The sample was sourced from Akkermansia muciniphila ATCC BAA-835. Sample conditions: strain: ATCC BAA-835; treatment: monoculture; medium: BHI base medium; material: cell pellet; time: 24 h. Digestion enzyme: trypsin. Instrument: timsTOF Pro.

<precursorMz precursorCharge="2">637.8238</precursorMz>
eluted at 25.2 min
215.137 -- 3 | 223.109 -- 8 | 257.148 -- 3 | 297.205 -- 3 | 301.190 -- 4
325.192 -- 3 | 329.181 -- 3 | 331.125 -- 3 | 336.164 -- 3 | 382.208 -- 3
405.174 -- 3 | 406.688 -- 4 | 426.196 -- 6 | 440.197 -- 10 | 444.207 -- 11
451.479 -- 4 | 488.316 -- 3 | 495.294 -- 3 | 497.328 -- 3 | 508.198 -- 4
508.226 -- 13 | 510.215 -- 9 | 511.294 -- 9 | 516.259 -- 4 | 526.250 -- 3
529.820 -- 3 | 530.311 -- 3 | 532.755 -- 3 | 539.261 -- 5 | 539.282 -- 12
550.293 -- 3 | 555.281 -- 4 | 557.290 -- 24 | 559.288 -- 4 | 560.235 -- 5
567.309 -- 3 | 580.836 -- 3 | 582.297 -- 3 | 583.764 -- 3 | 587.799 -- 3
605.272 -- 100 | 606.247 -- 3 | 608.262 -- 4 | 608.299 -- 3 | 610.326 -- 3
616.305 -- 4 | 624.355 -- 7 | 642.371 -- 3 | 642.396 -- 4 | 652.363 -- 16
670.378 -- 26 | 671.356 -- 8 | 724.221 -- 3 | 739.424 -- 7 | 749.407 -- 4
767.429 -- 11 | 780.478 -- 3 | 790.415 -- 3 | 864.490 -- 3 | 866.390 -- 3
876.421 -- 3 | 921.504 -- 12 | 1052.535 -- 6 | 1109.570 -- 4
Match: LTGGLDLPPGMGF [almost certain]
Precursor error: -3.6 ppm | Bonds covered: 9 of 12 | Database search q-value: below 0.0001 | Neutral mass: 1273.633 Da
Fragment matches:
y6: 605.272
b7: 670.378
b6: 557.290
b7-H2O: 652.363
y5: 508.226
b10: 921.504
b6-H2O: 539.282
b8: 767.429
PPGMG internal: 440.197
y2: 223.109
b11: 1052.535
b8-H2O: 749.407
a4: 301.190
b12: 1109.570
b2: 215.137
b4: 329.181
b9: 864.490